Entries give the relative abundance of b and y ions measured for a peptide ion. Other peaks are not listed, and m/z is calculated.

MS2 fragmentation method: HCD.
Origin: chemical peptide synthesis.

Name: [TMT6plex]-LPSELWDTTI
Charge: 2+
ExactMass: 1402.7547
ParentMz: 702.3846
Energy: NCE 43
Ion m/z	int	label
132.102	7	y1+
233.150	18	y2+
343.254	66	b1+
440.307	3	b2+
527.339	11	b3+
656.382	100	b4+
769.466	54	b5+
955.545	3	b6+
1070.572	7	b7+

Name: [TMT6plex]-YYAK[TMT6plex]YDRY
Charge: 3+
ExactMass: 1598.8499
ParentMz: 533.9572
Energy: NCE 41
Ion m/z	int	label
182.081	23	y1+
338.182	97	y2+
393.234	61	b1+
453.209	15	y3+
492.800	91	b4++
522.787	38	y6++
556.297	66	b2+
574.331	19	b5++
604.319	49	y7++
616.273	14	y4+
627.334	38	b3+
631.845	100	b6++
1044.568	11	y6+
1207.631	11	y7+

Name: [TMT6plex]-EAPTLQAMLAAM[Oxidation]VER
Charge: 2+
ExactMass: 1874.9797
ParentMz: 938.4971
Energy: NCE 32
Ion m/z	int	label
175.119	36	y1+
304.162	4	y2+
359.213	73	b1+
403.230	2	y3+
430.250	100	b2+
527.303	3	b3+
550.265	2	y4+
621.302	3	y5+
628.350	27	b4+
692.340	5	y6+
723.876	3	y13++
741.434	17	b5+
805.424	3	y7+
869.493	17	b6+
936.464	4	y8+
940.530	10	b7+
1007.501	5	y9+
1071.571	18	b8+
1135.560	4	y10+
1184.655	11	b9+
1255.692	6	b10+
1326.729	3	b11+
1446.744	10	y13+
1517.781	3	y14+